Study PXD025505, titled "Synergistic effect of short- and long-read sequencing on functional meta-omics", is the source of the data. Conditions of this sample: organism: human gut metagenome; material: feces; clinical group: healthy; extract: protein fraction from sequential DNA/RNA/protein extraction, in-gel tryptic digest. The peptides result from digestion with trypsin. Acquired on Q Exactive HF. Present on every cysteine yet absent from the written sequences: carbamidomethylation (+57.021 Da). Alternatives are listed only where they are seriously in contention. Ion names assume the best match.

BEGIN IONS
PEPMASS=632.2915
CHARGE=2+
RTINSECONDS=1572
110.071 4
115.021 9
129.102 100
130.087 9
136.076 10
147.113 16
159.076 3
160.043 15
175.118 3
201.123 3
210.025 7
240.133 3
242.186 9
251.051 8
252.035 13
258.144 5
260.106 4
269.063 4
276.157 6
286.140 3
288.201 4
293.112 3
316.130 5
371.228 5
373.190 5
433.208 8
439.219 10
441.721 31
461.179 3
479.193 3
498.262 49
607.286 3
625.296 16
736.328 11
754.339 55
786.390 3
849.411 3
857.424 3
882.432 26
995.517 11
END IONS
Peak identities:
147.113,y1
786.390,y8
857.424,y9
129.102,y1-H2O
130.087,y1-NH3
201.123,y2-NH3
159.076,a2
110.071,immonium H
136.076,immonium Y
Candidates:
  DAGYAHMGVGSAK: 0.90
PTMs: none; Mass error: -2.3 ppm; Bonds covered: 3 of 12; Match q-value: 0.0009; Observed mass: 1262.568 Da; Order taken from the database: D1-Y4, H6-A12